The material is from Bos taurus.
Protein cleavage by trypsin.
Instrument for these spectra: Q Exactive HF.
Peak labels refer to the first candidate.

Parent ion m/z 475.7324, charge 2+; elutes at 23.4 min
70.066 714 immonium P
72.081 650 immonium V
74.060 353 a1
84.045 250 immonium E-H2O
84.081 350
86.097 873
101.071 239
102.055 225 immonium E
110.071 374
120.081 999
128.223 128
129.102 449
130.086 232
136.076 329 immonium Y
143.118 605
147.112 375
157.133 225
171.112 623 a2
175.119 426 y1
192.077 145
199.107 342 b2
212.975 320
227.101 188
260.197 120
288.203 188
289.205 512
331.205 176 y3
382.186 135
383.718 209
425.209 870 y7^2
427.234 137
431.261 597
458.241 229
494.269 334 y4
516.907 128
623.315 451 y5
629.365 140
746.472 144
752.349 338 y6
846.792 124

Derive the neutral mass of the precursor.
949.450 Da, the result of (m/z minus 1.00728) times 2.

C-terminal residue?
That is arginine (R).

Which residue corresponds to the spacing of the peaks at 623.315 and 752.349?
A gap of 129.034 fits glutamate (E), residue mass 129.043.

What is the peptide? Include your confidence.
1) TPEEYVGR - near certain, 99%

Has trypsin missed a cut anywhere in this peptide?
Missed cleavages: none.

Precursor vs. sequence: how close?
theoretical_mz=475.7325; error=-0.3 ppm.

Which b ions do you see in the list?
b2.

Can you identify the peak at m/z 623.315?
The annotation at m/z 623.315 is y5, which stands for the last 5 residues (EYVGR), charge 1+.